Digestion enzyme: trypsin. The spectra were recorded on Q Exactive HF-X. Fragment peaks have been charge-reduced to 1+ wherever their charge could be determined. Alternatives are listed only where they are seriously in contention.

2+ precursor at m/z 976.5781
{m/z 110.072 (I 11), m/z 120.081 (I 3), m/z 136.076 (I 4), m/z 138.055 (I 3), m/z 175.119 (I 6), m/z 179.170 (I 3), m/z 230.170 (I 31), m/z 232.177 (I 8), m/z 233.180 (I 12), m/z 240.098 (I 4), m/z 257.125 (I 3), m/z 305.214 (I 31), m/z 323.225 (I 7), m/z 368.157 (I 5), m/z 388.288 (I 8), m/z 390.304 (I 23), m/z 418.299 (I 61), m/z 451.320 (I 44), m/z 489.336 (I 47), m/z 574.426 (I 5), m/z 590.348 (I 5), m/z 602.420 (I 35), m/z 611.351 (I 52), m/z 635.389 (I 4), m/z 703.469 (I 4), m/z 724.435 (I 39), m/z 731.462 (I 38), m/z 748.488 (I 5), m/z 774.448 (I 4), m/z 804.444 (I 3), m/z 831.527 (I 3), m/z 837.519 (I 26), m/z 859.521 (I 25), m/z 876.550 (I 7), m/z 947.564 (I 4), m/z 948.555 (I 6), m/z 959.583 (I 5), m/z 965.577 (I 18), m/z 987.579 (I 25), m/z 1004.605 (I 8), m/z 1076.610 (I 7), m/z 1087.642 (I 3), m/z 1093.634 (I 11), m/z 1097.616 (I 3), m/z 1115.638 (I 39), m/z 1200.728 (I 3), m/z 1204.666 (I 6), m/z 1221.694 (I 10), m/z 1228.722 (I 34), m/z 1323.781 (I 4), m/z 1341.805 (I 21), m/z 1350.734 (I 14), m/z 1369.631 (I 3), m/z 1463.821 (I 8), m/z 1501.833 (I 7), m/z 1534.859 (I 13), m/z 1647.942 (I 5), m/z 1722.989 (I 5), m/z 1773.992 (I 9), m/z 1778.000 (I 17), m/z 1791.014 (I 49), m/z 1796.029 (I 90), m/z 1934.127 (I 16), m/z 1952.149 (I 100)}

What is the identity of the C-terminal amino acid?
Lysine [K].

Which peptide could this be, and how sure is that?
(+304.21)-LALEQQQLLC(+57.02)K(+304.21), confident, 99%

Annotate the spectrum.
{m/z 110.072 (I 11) unassigned, m/z 120.081 (I 3) unassigned, m/z 136.076 (I 4) unassigned, m/z 138.055 (I 3) unassigned, m/z 175.119 (I 6) unassigned, m/z 179.170 (I 3) unassigned, m/z 230.170 (I 31) unassigned, m/z 232.177 (I 8) unassigned, m/z 233.180 (I 12) unassigned, m/z 240.098 (I 4) unassigned, m/z 257.125 (I 3) internal-QQ, m/z 305.214 (I 31) cleaved tag, m/z 323.225 (I 7) unassigned, m/z 368.157 (I 5) unassigned, m/z 388.288 (I 8) unassigned, m/z 390.304 (I 23) a1, m/z 418.299 (I 61) b1, m/z 451.320 (I 44) y1, m/z 489.336 (I 47) b2, m/z 574.426 (I 5) a3, m/z 590.348 (I 5) unassigned, m/z 602.420 (I 35) b3, m/z 611.351 (I 52) y2, m/z 635.389 (I 4) unassigned, m/z 703.469 (I 4) a4, m/z 724.435 (I 39) y3, m/z 731.462 (I 38) b4, m/z 748.488 (I 5) unassigned, m/z 774.448 (I 4) unassigned, m/z 804.444 (I 3) unassigned, m/z 831.527 (I 3) a5, m/z 837.519 (I 26) y4, m/z 859.521 (I 25) b5, m/z 876.550 (I 7) unassigned, m/z 947.564 (I 4) unassigned, m/z 948.555 (I 6) y5-NH3, m/z 959.583 (I 5) a6, m/z 965.577 (I 18) y5, m/z 987.579 (I 25) b6, m/z 1004.605 (I 8) unassigned, m/z 1076.610 (I 7) y6-NH3, m/z 1087.642 (I 3) a7, m/z 1093.634 (I 11) y6, m/z 1097.616 (I 3) unassigned, m/z 1115.638 (I 39) b7, m/z 1200.728 (I 3) a8, m/z 1204.666 (I 6) y7-NH3, m/z 1221.694 (I 10) y7, m/z 1228.722 (I 34) b8, m/z 1323.781 (I 4) unassigned, m/z 1341.805 (I 21) b9, m/z 1350.734 (I 14) y8, m/z 1369.631 (I 3) unassigned, m/z 1463.821 (I 8) y9, m/z 1501.833 (I 7) b10, m/z 1534.859 (I 13) y10, m/z 1647.942 (I 5) unassigned, m/z 1722.989 (I 5) unassigned, m/z 1773.992 (I 9) unassigned, m/z 1778.000 (I 17) unassigned, m/z 1791.014 (I 49) unassigned, m/z 1796.029 (I 90) unassigned, m/z 1934.127 (I 16) unassigned, m/z 1952.149 (I 100) parent}

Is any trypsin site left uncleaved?
No, none.